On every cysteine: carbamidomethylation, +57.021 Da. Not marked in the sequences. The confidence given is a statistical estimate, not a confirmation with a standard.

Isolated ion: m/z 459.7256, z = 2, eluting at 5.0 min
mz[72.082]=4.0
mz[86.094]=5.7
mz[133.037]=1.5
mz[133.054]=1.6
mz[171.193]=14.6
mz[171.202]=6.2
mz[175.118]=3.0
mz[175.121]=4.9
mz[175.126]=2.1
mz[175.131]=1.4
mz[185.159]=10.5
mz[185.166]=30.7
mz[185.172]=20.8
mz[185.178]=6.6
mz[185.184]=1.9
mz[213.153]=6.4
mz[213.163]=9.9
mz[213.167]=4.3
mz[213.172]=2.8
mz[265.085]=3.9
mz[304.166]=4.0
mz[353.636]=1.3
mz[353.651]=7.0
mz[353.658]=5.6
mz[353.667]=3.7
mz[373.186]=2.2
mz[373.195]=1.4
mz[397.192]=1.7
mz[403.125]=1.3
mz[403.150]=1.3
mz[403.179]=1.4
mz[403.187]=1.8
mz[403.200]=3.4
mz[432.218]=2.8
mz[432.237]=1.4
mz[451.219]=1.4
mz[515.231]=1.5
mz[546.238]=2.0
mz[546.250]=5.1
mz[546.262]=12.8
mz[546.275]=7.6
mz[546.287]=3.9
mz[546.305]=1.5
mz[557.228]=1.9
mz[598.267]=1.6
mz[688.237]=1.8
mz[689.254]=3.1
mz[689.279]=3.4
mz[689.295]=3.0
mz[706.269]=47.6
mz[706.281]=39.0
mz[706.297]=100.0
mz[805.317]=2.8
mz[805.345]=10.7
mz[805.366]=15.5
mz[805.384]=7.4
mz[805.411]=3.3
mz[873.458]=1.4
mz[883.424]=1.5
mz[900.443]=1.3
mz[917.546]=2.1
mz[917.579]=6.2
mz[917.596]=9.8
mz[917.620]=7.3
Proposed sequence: LVCNQER, 99%
Error: -2.5 ppm; Source protein: Anti-sigma factor antagonist (D3105_03375, A0A2U8NNA6); Protein positions: 83-89; Precursor neutral mass: 917.437 Da; Residues the ladder does not order: none
Marked peaks: 72.082 (imm(V)), 86.094 (imm(L/I)), 175.118 (y1), 185.166 (a2), 213.163 (b2), 304.166 (y2), 353.651 (y5^2), 373.186 (b3), 403.187 (y6^2), 432.218 (y3), 451.219 (p-NH3^2), 546.262 (y4), 598.267 (b5-NH3), 689.279 (y5-NH3), 706.297 (y5), 805.366 (y6)

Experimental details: Origin (species): Streptomyces globisporus. Recorded for this sample: material: mycelium; setting: rhizosphere isolate of wild medicinal plants; medium: ISP-4 broth; time: 3 days growth; extract: intracellular proteins, tryptic digest. Protein cleavage by trypsin. Mass spectrometer used: TripleTOF 5600.